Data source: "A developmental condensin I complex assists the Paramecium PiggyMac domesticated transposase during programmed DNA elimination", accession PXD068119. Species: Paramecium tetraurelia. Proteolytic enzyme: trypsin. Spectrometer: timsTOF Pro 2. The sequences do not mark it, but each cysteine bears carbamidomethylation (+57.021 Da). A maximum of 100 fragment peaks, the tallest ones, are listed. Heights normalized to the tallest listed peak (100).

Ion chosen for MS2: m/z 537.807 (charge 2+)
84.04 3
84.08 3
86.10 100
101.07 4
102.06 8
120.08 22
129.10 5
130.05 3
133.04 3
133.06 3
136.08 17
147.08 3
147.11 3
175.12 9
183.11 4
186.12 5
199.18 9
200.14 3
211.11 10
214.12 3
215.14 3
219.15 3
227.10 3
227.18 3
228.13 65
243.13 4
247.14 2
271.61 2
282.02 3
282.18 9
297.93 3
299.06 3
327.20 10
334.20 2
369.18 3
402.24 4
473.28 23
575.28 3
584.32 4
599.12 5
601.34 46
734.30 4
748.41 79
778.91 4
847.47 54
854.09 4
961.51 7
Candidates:
1) LNVFQANLR	firm, 99%
Elemental formula: C48H79N15O13 | Theoretical neutral mass: 1073.5982 Da | Bond coverage: 7 of 8 | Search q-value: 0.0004
Labelled peaks: 86.10 -> immonium L/I; 748.41 -> y6; 228.13 -> b2; 847.47 -> y7; 601.34 -> y5; 473.28 -> y4; 120.08 -> immonium F; 327.20 -> b3; 211.11 -> b2-NH3; 175.12 -> y1; 961.51 -> y8; 186.12 -> NV-CO internal; 584.32 -> b5-H2O; 101.07 -> immonium Q; 402.24 -> y3; 214.12 -> NV internal; 84.04 -> immonium Q-NH3; 200.14 -> a2; 219.15 -> VF-CO internal; 247.14 -> VF internal